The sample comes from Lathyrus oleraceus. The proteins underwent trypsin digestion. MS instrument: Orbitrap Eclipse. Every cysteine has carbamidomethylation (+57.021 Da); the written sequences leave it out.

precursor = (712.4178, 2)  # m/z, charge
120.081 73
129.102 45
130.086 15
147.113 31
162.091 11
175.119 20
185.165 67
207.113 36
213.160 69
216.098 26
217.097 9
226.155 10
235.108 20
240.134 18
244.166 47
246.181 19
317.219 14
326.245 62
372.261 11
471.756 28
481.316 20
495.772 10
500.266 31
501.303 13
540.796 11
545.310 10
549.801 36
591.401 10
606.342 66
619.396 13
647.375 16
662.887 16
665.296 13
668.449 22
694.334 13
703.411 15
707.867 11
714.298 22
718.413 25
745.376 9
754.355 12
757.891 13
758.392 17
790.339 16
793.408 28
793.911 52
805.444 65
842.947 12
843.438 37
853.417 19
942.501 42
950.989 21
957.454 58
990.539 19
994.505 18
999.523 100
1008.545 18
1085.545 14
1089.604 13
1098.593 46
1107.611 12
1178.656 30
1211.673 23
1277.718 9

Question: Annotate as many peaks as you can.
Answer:
m/z 147.113: y_1 +K
m/z 246.181: y_2 +V
m/z 317.219: y_3 +A
m/z 647.375: y_7
m/z 718.413: y_8 +A
m/z 805.444: y_9 +S
m/z 942.501: y_10 +H
m/z 471.756: y_10++
m/z 999.523: y_11 +G
m/z 500.266: y_11++
m/z 1098.593: y_12 +V
m/z 549.801: y_12++
m/z 1211.673: y_13 +L
m/z 606.342: y_13++
m/z 662.887: y_14++ +I
m/z 213.160: b_2 +VI
m/z 326.245: b_3 +L
m/z 619.396: b_6 +VGH
m/z 1008.545: b_11
m/z 1107.611: b_12 +V
m/z 1178.656: b_13 +A
m/z 1277.718: b_14 +V
m/z 129.102: y_1-H2O
m/z 130.086: y_1-NH3
m/z 540.796: y_12-H2O++
m/z 990.539: b_11-H2O
m/z 495.772: b_11-H2O++
m/z 1089.604: b_12-H2O
m/z 545.310: b_12-H2O++
m/z 185.165: a_2
m/z 591.401: a_6
m/z 703.411: precursor-H2O++
m/z 216.098: internal-SAG

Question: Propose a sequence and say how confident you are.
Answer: {"VILVGHSAGSSVAVK": "99%"}